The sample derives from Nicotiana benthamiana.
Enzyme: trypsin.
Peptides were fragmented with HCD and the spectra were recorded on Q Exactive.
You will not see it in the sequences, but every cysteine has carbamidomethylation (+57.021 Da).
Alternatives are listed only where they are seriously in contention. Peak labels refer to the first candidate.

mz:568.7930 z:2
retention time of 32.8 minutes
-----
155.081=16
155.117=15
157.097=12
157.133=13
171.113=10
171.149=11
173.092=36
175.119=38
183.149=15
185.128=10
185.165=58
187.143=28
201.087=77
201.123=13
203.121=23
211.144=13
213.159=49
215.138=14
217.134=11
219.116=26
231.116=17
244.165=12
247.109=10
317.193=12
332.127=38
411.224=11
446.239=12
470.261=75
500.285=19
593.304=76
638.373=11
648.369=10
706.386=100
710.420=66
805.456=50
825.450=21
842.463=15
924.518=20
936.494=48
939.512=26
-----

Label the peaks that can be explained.
175.119 is y1 +R; 317.193 is y3 +AA; 446.239 is y4 +E; 593.304 is y5 +F; 706.386 is y6 +I; 805.456 is y7 +V; 936.494 is y8 +M; 201.087 is b2 +AE; 332.127 is b3 +M; 173.092 is a2; 203.121 is internal MV-CO; 231.116 is internal MV

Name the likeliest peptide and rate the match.
AEMVIFEAAR
Estimated confidence: 0.99
Likely co-fragmented peptide: VLVDPIPEVR, 2+, precursor 568.84. Ions: 213.159 is b2; 500.285 is y4; 710.420 is y6; 825.450 is y7; 924.518 is y8